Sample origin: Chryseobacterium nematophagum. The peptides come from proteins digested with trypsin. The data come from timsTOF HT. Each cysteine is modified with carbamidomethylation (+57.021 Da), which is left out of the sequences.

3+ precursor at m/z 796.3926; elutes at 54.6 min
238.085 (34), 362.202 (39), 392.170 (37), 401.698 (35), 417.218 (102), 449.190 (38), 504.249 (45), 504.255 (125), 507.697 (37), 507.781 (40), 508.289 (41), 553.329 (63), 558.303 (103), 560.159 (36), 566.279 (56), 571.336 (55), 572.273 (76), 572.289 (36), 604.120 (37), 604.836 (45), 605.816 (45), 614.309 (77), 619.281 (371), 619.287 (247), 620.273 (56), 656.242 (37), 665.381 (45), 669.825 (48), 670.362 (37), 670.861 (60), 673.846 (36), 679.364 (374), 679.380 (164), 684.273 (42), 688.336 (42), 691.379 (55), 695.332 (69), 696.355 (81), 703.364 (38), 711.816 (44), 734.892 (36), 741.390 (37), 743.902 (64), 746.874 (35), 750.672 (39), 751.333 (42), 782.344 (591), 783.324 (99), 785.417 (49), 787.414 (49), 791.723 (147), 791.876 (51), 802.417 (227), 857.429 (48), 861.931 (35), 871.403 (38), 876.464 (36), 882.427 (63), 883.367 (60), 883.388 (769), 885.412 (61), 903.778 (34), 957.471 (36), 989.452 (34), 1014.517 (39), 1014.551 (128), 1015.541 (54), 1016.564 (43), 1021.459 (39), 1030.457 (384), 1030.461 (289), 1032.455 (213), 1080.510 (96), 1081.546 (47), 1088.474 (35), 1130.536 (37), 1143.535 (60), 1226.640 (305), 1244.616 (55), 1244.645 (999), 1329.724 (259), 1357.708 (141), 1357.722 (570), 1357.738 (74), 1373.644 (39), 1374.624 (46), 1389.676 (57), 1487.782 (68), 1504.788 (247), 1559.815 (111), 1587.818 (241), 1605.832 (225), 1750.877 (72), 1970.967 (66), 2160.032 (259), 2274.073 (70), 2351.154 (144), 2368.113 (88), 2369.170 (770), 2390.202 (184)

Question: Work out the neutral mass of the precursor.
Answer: 2386.156 Da. Working: subtract the proton mass 1.00728 from the m/z, then multiply by 3.

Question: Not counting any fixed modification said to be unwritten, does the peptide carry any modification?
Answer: No, none to report.

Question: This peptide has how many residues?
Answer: 20 residues.

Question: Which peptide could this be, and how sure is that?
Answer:
1. LNTDTEKVITEIFTYDSQNR, high

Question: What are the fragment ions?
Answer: 401.698 (b7++), 417.218 (y3+), 504.255 (y4+), 507.781 (b9++), 558.303 (b10++), 572.273 (y9++), 614.309 (b11-NH3++), 619.281 (y5+), 670.362 (b12-H2O++), 670.861 (b12-NH3++), 679.364 (b12++), 743.902 (b13-H2O++), 782.344 (y6+), 857.429 (y14++), 883.388 (y7+), 1014.551 (b9+), 1030.457 (y8+), 1080.510 (y18++), 1143.535 (y9+), 1226.640 (b11-H2O+), 1244.645 (b11+), 1329.724 (a12+), 1357.722 (b12+), 1373.644 (y11+), 1487.782 (b13-NH3+), 1504.788 (b13+), 1587.818 (b14-H2O+), 1605.832 (b14+), 1750.877 (b15-H2O+), 1970.967 (b17+), 2160.032 (y18+), 2274.073 (y19+)

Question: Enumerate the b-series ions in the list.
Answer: b7, b9, b10, b11, b12, b13, b14 and b17.